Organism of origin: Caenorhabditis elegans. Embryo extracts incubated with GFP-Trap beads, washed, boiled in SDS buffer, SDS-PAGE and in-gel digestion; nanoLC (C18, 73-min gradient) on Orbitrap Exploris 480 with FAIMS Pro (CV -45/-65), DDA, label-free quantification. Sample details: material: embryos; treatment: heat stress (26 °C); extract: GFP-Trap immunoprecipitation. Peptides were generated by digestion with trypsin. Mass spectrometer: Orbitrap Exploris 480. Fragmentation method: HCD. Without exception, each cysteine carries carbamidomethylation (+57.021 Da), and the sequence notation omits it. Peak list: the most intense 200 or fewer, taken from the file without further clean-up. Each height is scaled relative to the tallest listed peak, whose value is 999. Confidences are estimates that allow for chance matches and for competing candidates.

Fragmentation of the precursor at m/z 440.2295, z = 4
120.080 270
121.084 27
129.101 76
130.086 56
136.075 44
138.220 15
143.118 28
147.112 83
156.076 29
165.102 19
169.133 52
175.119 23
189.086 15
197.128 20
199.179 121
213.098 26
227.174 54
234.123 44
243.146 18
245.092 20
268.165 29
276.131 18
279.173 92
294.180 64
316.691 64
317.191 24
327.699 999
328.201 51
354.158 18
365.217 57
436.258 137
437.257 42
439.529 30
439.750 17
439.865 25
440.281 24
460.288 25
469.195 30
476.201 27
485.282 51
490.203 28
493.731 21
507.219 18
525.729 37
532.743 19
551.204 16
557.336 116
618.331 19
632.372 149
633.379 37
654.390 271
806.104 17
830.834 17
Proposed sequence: NFQEDKNHLPVAAFK, probability 0.99
Modified residues: none; Formula: C80H120N22O23; Theoretical neutral mass: 1756.8897 Da; Error: -0.4 ppm; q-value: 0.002; Protein's organism: Caenorhabditis elegans; Precursor neutral mass: 1756.889 Da; Residues whose order the peaks leave open: N1-H8
What each peak is: 147.112 is y1, 294.180 is y2, 365.217 is y3, 436.258 is y4, 268.165 is y5^2+, 632.372 is y6, 316.691 is y6^2+, 507.219 is b8^2+, 129.101 is y1-18, 130.086 is y1-17, 245.092 is b2-17, 234.123 is a2, 120.080 is imm F, 121.084 is imm F iso1, 317.191 is y6^2+ iso1, 633.379 is y6 iso1